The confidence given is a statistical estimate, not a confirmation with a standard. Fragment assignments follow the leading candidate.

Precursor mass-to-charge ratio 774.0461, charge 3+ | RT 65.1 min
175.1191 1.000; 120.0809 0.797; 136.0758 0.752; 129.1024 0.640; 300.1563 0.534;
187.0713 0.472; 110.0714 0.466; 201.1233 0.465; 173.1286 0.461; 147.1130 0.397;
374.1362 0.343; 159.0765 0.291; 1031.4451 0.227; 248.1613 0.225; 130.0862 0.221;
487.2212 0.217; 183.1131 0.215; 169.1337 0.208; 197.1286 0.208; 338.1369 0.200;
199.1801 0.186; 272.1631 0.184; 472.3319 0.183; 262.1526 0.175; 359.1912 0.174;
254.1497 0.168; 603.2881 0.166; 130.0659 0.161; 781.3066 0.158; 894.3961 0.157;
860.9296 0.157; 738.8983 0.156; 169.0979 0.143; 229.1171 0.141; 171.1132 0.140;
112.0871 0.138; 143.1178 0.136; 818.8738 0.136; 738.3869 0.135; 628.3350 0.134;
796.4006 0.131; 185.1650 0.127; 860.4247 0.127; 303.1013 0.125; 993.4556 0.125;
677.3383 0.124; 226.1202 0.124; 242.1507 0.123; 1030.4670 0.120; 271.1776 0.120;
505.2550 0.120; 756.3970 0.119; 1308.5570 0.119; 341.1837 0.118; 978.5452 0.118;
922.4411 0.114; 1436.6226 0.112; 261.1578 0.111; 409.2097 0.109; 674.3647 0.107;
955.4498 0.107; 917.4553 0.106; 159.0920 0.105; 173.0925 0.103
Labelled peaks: 147.1130: y1, 248.1613: y2, 781.3066: y6, 894.3961: y7, 1031.4451: y8, 1308.5570: y10, 1436.6226: y11, 818.8738: y13^2, 187.0713: b2, 300.1563: b3, 129.1024: y1-H2O, 130.0862: y1-NH3, 359.1912: y3-H2O, 159.0765: a2, 272.1631: a3, 110.0714: imm. H, 136.0758: imm. Y
Possible sequences:
1. DALLSALSIQNYHLEC(cam)N(deam)ETK, highly likely
Modified residues: carbamidomethylation on C16 and deamidation on N17; Formula: C99H158N26O36S; Monoisotopic mass: 2319.1053 Da; Precursor error: +4.8 ppm; Intensity explained: 37%; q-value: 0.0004; Measured neutral mass: 2319.116 Da; Order not fixed by the main ion series: D1-A2, L4-L7, S8-I9, N11-Y12, E15-E18

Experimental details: Organism: Oryctolagus cuniculus. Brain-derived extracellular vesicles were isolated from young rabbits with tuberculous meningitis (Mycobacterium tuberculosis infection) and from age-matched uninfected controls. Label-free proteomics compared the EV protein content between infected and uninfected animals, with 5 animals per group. The sample: material: brain-derived extracellular vesicles. The protease used was trypsin. Measured on Orbitrap Exploris 240.